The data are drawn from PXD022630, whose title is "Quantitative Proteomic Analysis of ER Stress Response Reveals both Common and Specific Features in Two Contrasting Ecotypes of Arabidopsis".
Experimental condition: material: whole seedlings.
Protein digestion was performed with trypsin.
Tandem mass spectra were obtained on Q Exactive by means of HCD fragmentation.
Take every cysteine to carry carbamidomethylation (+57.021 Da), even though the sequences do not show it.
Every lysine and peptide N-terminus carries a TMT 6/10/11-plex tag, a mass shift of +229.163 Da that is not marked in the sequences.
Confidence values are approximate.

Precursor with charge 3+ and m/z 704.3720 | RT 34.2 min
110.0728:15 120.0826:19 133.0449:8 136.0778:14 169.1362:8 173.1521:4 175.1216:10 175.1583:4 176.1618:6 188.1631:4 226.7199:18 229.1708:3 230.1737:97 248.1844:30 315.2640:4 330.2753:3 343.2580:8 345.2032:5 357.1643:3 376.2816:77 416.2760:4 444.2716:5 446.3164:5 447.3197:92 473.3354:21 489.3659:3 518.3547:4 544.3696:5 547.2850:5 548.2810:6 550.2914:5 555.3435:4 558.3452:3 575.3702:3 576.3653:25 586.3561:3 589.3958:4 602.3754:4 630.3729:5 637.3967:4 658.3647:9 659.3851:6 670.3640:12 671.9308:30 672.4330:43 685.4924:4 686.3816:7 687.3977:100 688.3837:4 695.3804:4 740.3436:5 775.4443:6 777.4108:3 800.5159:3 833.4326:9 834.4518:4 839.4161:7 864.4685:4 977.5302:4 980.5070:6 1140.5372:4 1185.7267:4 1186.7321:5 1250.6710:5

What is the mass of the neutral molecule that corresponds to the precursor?
2110.094 Da [(m/z − 1.00728) × 3].

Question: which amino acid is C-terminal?
K (lysine).

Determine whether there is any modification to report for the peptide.
Yes. Modification list: deamidation on N4.

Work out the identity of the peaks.
376.28 is y1 +K, 473.34 is y2 +P, 544.37 is y3 +A, 775.44 is y5 +CA, 343.26 is b1 +L, 555.34 is b3 +PD, 670.36 is b4 +N[+0.9840], 833.43 is b5 +Y, 980.51 is b6 +F, 1140.54 is b7 +C, 315.26 is a1, 357.16 is CPV internal, 120.08 is imm(F), 133.04 is imm(C(cam)), 136.08 is imm(Y), 230.17 is cleaved tag

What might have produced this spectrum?
LPDN[+0.9840]YFCPVCAAPK
Chance of being right: 99%
Could also be: n/a

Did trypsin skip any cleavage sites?
No missed cleavages.

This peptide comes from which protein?
(thale cress) hypothetical protein (AT9943_LOCUS21853, A0A7G2FHA0), residues 85 to 98 (other genes whose proteins hold it: 2).